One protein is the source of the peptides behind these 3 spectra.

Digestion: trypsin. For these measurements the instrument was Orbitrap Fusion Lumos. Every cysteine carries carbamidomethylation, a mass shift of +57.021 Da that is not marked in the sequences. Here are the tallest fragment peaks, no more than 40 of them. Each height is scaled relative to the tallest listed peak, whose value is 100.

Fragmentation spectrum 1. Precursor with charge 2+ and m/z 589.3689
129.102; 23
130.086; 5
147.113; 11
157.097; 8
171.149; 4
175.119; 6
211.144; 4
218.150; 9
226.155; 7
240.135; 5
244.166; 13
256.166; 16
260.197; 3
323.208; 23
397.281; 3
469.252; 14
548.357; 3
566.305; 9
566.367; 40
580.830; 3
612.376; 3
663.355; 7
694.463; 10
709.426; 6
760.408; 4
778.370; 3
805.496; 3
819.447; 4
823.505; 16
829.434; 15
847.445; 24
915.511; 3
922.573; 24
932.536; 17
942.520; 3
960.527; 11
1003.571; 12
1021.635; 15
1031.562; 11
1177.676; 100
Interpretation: GVVVEKPPKPK (near certain, 99%)
Annotation:
- 566.37: y5
- 922.57: y8
- 129.10: a2
- 323.21: int. KPP
- 823.51: y7
- 256.17: b3
- 1021.64: y9
- 244.17: y2
- 147.11: y1
- 694.46: y6
- 157.10: b2
- 226.16: y2-H2O
- 709.43: b7
- 130.09: y1-NH3
- 805.50: y7-H2O
- 612.38: b6
Apparently also in the isolation window: RPSQPPPSLAK/2 at m/z 589.34, with y2 218.15, b4 469.25, b5 566.31, b6 663.36, b7 760.41, b8 847.45, b9 960.53, b10 1031.56

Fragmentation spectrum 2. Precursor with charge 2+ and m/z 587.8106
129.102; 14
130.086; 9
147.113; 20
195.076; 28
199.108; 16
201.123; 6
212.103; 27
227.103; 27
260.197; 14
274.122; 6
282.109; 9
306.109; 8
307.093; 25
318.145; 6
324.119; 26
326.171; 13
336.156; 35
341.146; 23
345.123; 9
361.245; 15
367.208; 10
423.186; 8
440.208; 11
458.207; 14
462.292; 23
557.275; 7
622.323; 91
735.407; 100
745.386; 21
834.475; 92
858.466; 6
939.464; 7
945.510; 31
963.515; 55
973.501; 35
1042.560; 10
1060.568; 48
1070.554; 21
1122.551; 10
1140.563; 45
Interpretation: NPEVICTTLK (near certain, 99%)
Annotation:
- 735.41: y6
- 834.48: y7
- 622.32: y5
- 963.52: y8
- 1060.57: y9
- 945.51: y8-H2O
- 195.08: b2-NH3
- 212.10: b2
- 227.10: int. PE
- 324.12: b3-NH3
- 341.15: b3
- 462.29: y4
- 147.11: y1
- 199.11: int. PE-CO
- 361.25: y3
- 129.10: y1-H2O
- 260.20: y2
- 326.17: int. PEV
- 1042.56: y9-H2O
- 130.09: y1-NH3
- 423.19: b4-NH3
- 274.12: int. IC

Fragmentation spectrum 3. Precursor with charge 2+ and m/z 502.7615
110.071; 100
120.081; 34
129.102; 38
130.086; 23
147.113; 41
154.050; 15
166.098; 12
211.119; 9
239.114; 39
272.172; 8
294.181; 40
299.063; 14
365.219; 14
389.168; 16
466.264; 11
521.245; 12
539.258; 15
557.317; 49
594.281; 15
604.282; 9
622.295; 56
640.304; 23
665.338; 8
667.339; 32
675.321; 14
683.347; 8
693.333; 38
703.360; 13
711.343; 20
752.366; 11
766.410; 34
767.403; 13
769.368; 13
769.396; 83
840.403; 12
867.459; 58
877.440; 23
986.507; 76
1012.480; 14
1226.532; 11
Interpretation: HTVSNTAFK (near certain, 99%)
Annotation:
- 110.07: H immonium
- 867.46: y8
- 622.30: b6-H2O
- 147.11: y1
- 294.18: y2
- 239.11: b2
- 129.10: y1-H2O
- 693.33: b7-H2O
- 120.08: F immonium
- 766.41: y7
- 667.34: y6
- 130.09: y1-NH3
- 640.30: b6
- 711.34: b7
- 539.26: b5
- 365.22: y3
- 521.25: b5-H2O
- 840.40: b8-H2O
- 466.26: y4
- 211.12: a2
- 683.35: a7

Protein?
Parkin coregulated gene protein homolog (g.27822, A0A1B6G4I2, Cuerna arida).

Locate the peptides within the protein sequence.
GVVVEKPPKPK (38-48), HTVSNTAFK (53-61), NPEVICTTLK (149-158).

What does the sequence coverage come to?
30 of 245 residues covered (12%).